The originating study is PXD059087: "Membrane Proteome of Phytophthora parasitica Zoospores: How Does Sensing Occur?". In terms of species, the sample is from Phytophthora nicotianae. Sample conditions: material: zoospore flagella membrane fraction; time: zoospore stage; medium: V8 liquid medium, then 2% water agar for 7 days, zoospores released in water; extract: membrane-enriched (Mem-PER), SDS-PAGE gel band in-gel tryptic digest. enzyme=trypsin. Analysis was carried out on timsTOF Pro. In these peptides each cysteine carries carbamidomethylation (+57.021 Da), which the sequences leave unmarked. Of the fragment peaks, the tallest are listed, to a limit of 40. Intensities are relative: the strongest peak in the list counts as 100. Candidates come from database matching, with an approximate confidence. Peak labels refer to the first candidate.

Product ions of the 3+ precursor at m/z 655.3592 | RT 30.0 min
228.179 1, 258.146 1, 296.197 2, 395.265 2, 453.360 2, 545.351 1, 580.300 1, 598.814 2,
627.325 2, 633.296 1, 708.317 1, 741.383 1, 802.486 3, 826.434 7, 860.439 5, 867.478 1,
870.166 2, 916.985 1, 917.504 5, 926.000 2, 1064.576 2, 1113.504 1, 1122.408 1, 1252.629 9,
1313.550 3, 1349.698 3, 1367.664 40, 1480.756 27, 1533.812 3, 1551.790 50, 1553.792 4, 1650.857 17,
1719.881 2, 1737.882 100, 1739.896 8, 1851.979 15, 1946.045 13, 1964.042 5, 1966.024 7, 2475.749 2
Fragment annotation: 545.351 y4; 802.486 y6; 917.504 y7; 1064.576 y8; 1252.629 y10; 1367.664 y11; 1480.756 y12; 1551.790 y13; 1650.857 y14; 1737.882 y15; 926.000 y16^2; 1719.881 y15-H2O; 860.439 y15-H2O^2; 916.985 y16-H2O^2; 296.197 b3-H2O; 395.265 b4-H2O; 258.146 int KE
Interpretation: LLSVAIN(+0.98)GMFDKEELKR
Match probability: 90%
Calculated monoisotopic mass: 1963.0448 Da | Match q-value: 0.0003 | Source protein: Isoamyl acetate-hydrolyzing esterase 1 (AM587_10006427, W2MNL8) | Precursor neutral mass: 1963.056 Da